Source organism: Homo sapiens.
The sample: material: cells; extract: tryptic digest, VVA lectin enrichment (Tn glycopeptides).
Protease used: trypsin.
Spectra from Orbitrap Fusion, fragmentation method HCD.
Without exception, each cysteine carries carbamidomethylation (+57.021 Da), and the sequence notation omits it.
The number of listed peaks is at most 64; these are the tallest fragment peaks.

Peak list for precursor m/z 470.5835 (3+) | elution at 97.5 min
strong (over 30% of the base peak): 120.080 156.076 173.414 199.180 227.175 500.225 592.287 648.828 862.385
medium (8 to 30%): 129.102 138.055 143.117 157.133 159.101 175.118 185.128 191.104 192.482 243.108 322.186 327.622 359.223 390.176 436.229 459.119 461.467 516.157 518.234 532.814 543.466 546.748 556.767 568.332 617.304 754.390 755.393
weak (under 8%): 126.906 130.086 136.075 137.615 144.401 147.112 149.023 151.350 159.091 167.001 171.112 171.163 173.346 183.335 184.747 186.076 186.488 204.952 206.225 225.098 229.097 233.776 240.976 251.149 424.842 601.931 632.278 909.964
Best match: ILALHNMVQFSH
Estimated confidence: 99%
Molecular formula: C64H100N18O16S; Cleavages seen: 10 of 11; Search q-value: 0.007; Protein match: Zinc finger transcription factor Trps1 (TRPS1, Q9UHF7); Residues: 264-275; Species: Homo sapiens
Fragment annotation: 199.180 -> a2, 500.225 -> y8(2+), 592.287 -> y10(2+), 156.076 -> y1, 648.828 -> y11(2+), 120.080 -> imm(F), 227.175 -> b2, 862.385 -> y7, 243.108 -> y2, 157.133 -> LA-28 internal, 322.186 -> ALH internal, 556.767 -> y9(2+), 518.234 -> y4, 390.176 -> y3, 617.304 -> y5, 185.128 -> LA internal, 436.229 -> ALHN internal, 251.149 -> LH internal, 225.098 -> y2-18